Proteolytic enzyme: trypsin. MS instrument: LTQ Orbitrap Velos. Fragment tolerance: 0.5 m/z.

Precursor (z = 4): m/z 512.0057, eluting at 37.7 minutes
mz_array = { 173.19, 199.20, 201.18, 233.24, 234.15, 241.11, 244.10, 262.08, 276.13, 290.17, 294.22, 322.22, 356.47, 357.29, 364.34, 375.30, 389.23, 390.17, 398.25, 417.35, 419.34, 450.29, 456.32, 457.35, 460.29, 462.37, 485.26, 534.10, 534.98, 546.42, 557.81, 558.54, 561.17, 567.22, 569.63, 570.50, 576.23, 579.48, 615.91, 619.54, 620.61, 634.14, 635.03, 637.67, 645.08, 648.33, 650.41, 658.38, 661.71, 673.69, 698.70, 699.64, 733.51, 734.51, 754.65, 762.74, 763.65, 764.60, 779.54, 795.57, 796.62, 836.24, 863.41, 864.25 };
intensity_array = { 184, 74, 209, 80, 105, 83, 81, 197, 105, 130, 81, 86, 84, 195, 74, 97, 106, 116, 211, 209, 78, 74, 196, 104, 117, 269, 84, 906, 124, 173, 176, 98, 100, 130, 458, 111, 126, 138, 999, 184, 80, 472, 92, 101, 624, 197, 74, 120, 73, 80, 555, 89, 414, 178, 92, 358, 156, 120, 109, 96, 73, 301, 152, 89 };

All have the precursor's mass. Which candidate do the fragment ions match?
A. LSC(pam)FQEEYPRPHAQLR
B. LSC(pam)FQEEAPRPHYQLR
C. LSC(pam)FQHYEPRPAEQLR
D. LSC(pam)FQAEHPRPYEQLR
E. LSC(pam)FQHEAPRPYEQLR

The peptide is LSC(pam)FQEEAPRPHYQLR (B). Matched fragment ions of the b and y series: 14 for A, 18 for B, 11 for C, 10 for D and 10 for E.

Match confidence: 0.90
Ion assignments:
173.19	a2
201.18	b2
375.30	b3
534.10	y8 2+
569.63	y9 2+
579.48	y4
615.91	y14 3+
634.14	y10 2+
645.08	y15 3+
650.41	b5
698.70	y11 2+
762.74	y12 2+
779.54	b6
836.24	y13 2+